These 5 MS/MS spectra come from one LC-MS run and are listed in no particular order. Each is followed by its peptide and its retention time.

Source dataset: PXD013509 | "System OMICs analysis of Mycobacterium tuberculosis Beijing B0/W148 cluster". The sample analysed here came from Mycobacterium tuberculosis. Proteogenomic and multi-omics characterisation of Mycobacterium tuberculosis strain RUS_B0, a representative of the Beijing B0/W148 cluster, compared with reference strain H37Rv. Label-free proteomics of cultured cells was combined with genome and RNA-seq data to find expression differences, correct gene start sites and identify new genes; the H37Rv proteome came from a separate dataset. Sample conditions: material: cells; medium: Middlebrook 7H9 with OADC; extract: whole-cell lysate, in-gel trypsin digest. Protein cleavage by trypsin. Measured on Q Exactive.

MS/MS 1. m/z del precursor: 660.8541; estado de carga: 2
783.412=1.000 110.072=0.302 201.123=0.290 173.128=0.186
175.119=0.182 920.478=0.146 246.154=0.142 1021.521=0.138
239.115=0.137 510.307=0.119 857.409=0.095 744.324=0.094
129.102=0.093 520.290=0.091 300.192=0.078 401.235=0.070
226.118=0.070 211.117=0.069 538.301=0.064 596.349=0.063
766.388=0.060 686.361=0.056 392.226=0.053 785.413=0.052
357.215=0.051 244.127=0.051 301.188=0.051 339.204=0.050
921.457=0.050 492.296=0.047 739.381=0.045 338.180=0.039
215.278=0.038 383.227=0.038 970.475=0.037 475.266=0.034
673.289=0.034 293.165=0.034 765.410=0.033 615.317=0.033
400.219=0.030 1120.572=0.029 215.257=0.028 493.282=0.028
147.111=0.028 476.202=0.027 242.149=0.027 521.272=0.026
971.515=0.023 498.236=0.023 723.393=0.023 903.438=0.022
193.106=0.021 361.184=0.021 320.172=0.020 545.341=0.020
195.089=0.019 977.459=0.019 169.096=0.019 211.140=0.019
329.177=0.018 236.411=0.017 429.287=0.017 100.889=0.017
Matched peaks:
175.119	y(1)
615.317	y(5)
686.361	y(6)
783.412	y(7)
920.478	y(8)
1021.521	y(9)
1120.572	y(10)
201.123	b(2)
300.192	b(3)
401.235	b(4)
538.301	b(5)
765.410	y(7)-H2O
766.388	y(7)-NH3
903.438	y(8)-NH3
383.227	b(4)-H2O
520.290	b(5)-H2O
173.128	a(2)
510.307	a(5)
169.096	int PA
211.117	int TH-CO
239.115	int TH
320.172	int VTH-H2O
338.180	int VTH
110.072	imm(H)
Top candidate: SLVTHPATTTHR
Confidence: almost certain
tR = 12.6 min

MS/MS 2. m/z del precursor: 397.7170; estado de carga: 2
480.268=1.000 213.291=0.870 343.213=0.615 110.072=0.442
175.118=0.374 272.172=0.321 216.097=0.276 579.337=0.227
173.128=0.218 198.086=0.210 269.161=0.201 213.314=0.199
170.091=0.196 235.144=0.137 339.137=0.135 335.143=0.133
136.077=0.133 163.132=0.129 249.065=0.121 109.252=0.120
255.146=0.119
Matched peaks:
175.118	y(1)
272.172	y(2)
343.213	y(3)
480.268	y(4)
579.337	y(5)
216.097	b(3)
255.146	y(2)-NH3
198.086	b(3)-H2O
110.072	imm(H)
Top candidate: GGTVHAPR
Confidence: almost certain
tR = 10.7 min

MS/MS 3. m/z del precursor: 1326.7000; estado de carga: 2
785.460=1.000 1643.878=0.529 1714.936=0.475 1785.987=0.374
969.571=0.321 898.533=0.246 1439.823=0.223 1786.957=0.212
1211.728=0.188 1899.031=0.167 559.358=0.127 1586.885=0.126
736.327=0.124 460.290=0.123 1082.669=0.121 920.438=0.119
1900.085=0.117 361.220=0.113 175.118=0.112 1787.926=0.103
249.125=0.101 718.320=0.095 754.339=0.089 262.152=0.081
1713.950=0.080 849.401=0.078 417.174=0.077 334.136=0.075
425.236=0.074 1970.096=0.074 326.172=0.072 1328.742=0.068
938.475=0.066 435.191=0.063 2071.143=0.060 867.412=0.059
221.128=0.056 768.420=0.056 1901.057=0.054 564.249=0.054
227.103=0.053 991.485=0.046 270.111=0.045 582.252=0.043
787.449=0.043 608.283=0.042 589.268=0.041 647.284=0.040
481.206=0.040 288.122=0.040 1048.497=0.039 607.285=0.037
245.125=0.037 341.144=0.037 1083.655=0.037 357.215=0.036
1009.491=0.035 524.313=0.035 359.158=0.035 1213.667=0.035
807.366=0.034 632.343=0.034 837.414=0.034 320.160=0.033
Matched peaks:
175.118	y(1)
262.152	y(2)
361.220	y(3)
460.290	y(4)
559.358	y(5)
785.460	y(7)
898.533	y(8)
969.571	y(9)
1082.669	y(10)
1439.823	y(13)
1586.885	y(14)
1643.878	y(15)
1714.936	y(16)
1785.987	y(17)
1899.031	y(18)
1970.096	y(19)
2071.143	y(20)
249.125	b(2)
582.252	b(5)
754.339	b(7)
867.412	b(8)
938.475	b(9)
1009.491	b(10)
245.125	y(2)-NH3
768.420	y(7)-NH3
564.249	b(5)-H2O
736.327	b(7)-H2O
849.401	b(8)-H2O
920.438	b(9)-H2O
991.485	b(10)-H2O
1048.497	b(11)-H2O
221.128	a(2)
227.103	int PE
326.172	int PEV
357.215	int TALA
359.158	int GETA
425.236	int PEVV
435.191	int FGET
481.206	int FFGE
Top candidate: TFFGETALAAGFIDEIALPEVVVSR
Confidence: almost certain
tR = 76.3 min

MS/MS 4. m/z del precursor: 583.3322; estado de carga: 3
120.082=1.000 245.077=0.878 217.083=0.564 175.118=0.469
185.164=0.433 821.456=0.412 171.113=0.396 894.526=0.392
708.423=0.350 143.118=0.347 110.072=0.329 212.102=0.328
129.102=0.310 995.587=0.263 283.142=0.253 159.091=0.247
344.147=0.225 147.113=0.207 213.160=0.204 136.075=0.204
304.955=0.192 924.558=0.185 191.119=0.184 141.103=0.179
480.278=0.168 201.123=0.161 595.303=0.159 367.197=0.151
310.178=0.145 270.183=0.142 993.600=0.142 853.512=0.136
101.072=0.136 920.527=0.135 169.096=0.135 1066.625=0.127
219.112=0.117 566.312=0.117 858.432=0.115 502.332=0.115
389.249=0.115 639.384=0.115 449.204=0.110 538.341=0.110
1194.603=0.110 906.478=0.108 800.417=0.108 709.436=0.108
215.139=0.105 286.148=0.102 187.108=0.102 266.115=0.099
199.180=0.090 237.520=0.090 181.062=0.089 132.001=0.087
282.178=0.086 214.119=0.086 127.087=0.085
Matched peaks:
175.118	y(1)
389.249	y(3)
502.332	y(4)
639.384	y(5)
853.512	y(7)
924.558	y(8)
995.587	y(9)
1066.625	y(10)
212.102	b(2)
283.142	b(3)
266.115	b(3)-NH3
214.119	int AAA
101.072	imm(Q)
110.072	imm(H)
Top candidate: NPAVTAQAAATLHLLTR
Confidence: almost certain
tR = 52.8 min

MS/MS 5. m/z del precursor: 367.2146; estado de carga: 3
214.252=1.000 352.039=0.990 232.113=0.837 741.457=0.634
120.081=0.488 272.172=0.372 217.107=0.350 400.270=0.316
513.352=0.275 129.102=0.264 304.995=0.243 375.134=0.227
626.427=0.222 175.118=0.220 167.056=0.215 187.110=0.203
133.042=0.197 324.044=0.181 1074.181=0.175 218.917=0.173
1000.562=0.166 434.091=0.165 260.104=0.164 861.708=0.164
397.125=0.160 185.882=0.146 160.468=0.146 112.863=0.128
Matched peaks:
175.118	y(1)
272.172	y(2)
400.270	y(3)
513.352	y(4)
626.427	y(5)
741.457	y(6)
1000.562	y(8)
260.104	b(2)
232.113	a(2)
375.134	int C[Carbamidomethyl]VD
133.042	imm(C(cam))
Top candidate: VC[Carbamidomethyl]VDLLKPR
Confidence: almost certain
tR = 30.9 min